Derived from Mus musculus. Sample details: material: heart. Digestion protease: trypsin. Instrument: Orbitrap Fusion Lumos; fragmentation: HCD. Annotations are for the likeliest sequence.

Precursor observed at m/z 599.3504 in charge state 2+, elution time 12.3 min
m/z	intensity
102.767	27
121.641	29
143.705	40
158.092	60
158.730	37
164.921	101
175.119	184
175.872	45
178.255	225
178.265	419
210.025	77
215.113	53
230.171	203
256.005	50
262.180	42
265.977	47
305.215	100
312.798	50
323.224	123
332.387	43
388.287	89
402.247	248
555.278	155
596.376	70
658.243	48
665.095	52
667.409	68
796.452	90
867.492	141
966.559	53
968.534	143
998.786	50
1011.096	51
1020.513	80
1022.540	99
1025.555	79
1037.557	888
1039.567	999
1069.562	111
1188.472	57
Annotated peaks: y1 +R at 175.119 | y4 +AVG at 402.247 | b2 +K(tmtpro)Y at 596.376 | b3 +A at 667.409 | b4 +E at 796.452 | b5 +A at 867.492 | b6 +V at 966.559 | y1-NH3 at 158.092 | y2-NH3 at 215.113 | tag ion at 305.215
Interpretation: K(tmtpro)YAEAVGR
ID confidence: leaning
Not ruled out: (tmtpro)-KYAEAVGR, doubtful
Same sequence; the site is what is uncertain.
Species: Mus musculus
Measured neutral mass: 1196.686 Da